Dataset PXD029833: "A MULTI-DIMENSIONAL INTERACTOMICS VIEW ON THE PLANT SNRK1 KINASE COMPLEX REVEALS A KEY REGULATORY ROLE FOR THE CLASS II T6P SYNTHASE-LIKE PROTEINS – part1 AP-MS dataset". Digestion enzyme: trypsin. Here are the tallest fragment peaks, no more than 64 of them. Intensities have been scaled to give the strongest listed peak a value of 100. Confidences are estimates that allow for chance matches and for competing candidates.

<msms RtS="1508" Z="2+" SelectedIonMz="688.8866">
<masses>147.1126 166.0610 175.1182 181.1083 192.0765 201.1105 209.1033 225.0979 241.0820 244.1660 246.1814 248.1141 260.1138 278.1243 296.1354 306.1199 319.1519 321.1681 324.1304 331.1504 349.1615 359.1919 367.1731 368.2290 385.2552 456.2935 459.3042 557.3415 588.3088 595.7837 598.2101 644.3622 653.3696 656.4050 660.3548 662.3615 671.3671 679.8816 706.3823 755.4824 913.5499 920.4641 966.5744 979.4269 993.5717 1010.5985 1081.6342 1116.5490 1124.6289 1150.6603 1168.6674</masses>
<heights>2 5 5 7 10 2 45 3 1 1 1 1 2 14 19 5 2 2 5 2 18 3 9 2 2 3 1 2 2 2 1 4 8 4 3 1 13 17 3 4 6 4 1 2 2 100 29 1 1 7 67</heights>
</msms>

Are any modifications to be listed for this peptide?
No, there is none to report.

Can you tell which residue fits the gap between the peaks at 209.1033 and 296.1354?
The step is 87.0321; serine (S) has residue mass 87.0320 and matches it.

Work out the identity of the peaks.
175.1182: y1+, 181.1083: a2+, 209.1033: b2+, 225.0979: internal-HS, 278.1243: b3-H2O+, 296.1354: b3+, 349.1615: b4-H2O+, 367.1731: b4+, 368.2290: y3-NH3+, 385.2552: y3+, 456.2935: y4+, 557.3415: y5+, 644.3622: y13-H2O++, 653.3696: y13++, 656.4050: y6+, 679.8816: parent-H2O++, 755.4824: y7+, 913.5499: y9+, 993.5717: y10-NH3+, 1010.5985: y10+, 1081.6342: y11+, 1150.6603: y12-H2O+, 1168.6674: y12+

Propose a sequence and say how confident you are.
AHSAPGTVVTAPLR, probability 99%

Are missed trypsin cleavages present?
Zero missed sites.

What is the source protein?
DDB1- and CUL4-associated factor 13 (AT9943_LOCUS16950, A0A7G2F4C7), residues 436 to 449; the same sequence is also encoded elsewhere (other genes: 4).